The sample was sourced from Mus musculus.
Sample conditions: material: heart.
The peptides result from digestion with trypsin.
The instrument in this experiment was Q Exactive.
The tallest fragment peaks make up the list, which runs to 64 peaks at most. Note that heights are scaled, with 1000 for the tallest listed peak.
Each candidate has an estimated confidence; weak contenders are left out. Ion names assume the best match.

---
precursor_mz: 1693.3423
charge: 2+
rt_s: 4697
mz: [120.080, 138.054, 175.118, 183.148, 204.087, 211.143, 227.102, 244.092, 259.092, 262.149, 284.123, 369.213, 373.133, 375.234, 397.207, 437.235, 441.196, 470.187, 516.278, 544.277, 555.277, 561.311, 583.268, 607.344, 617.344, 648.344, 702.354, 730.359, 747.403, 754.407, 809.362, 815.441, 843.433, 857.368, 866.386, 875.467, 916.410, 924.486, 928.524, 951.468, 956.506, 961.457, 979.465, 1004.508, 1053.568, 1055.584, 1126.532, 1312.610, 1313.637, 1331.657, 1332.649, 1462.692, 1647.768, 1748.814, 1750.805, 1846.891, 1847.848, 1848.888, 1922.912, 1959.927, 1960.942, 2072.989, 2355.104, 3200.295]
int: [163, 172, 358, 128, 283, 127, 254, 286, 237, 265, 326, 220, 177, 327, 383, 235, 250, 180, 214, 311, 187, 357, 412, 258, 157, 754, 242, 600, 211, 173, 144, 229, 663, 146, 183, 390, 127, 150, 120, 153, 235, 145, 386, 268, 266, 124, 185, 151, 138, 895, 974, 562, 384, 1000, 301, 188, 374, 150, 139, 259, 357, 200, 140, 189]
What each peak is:
175.118	y1
262.149	y2
375.234	y3
561.311	y4
648.344	y5
747.403	y6
875.467	y7
1004.508	y8
1331.657	y11
1462.692	y12
1647.768	y14
1748.814	y15
244.092	b3
373.133	b4
470.187	b5
583.268	b6
809.362	b8
866.386	b9
979.465	b10
1126.532	b11
1312.610	b12
1313.637	y11-H2O
961.457	b10-H2O
555.277	a6
951.468	a10
183.148	internal PL-CO
211.143	internal PL
227.102	internal EP
259.092	internal EE
284.123	internal PEG
397.207	internal LPEG
437.235	internal EPLP
544.277	internal PEGLF
607.344	internal PLPEGL
120.080	F immonium
1332.649	y11 isotope
Ranking:
1. GGEEPLPEGLFWLLVTGQMPTEEQVSWLSR, probability 99%
Modified residues: none
Elemental formula: C154H233N37O47S
Mass error: +0.0 ppm
Intensity explained: 64%
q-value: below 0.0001
Taxon: Mus musculus